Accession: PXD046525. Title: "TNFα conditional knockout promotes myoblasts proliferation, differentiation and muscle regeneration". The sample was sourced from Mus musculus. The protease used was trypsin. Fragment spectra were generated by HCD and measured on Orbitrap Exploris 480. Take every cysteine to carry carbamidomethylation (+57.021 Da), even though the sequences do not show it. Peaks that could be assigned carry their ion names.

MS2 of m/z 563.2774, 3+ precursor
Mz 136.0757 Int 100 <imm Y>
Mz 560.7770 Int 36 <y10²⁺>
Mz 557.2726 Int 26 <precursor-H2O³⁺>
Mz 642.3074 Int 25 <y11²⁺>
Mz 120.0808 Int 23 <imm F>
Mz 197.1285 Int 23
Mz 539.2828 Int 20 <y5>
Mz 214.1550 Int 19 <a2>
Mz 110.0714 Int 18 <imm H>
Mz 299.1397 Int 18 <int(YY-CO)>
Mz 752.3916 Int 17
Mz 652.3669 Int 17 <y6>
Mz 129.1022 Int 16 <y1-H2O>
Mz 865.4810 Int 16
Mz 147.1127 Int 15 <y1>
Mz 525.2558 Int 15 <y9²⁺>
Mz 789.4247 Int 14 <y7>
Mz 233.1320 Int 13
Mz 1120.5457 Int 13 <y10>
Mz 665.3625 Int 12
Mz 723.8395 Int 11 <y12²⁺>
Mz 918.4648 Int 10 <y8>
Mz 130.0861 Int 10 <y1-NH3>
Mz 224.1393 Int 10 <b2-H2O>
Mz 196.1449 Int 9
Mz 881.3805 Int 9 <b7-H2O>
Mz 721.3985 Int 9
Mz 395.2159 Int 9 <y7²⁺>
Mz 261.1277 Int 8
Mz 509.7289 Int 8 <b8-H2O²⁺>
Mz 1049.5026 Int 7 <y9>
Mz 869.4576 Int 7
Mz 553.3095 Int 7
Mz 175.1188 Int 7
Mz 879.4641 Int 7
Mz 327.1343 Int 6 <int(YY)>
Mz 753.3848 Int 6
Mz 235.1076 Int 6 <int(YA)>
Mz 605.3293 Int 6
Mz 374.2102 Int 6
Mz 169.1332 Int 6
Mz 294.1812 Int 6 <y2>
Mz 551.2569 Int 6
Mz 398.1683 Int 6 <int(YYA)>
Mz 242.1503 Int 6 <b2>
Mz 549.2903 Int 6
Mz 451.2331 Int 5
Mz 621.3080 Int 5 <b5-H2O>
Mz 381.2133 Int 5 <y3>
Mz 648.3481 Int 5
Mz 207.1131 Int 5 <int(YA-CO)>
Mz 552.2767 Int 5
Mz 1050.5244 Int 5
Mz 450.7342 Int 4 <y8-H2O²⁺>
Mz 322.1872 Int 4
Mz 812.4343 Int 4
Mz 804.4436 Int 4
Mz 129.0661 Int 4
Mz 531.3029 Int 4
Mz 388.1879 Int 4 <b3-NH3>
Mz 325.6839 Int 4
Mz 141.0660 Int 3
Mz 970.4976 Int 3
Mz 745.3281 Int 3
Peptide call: QLYYAMEHLGTSFK [99%]
Modifications: none
Chemical formula: C78H114N18O22S
Theoretical neutral mass: 1686.8076 Da
Precursor mass error: +1.7 ppm
Intensity explained: 69%
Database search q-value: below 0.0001
Protein match: Prolyl 3-hydroxylase 3 (P3h3, Q8CG70)
Position in protein: 385-398
Organism: Mus musculus
Neutral mass: 1686.810 Da